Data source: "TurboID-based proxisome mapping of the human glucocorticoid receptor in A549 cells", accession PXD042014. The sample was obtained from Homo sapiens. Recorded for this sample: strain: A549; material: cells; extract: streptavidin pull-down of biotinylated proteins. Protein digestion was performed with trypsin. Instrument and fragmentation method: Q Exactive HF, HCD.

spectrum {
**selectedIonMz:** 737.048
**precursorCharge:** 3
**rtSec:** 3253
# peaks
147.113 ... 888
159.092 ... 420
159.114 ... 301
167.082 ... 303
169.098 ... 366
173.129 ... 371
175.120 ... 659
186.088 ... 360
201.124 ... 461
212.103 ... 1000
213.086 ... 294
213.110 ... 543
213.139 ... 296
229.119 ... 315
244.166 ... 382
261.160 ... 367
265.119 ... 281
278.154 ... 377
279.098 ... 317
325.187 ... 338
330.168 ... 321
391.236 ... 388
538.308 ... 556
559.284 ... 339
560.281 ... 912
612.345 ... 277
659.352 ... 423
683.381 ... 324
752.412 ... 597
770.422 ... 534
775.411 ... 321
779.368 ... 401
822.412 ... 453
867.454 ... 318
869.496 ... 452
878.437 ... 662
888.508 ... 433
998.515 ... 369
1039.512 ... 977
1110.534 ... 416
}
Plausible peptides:
#1 KNGQLAASVETAGDSELFLMK (0.90)
Modified residues: none; Matched intensity: 38%; Protein match: Fascin (FSCN1, Q16658); Taxon: Homo sapiens; Measured neutral mass: 2208.122 Da
Labelled peaks: y1 = 147.113, y2 = 278.154, y3 = 391.236, y4 = 538.308, y7 = 867.454, y9 = 1039.512, y10 = 1110.534, b6 = 612.345, b7 = 683.381, b8 = 770.422, b9 = 869.496, b10 = 998.515, b8-H2O = 752.412, VET internal = 330.168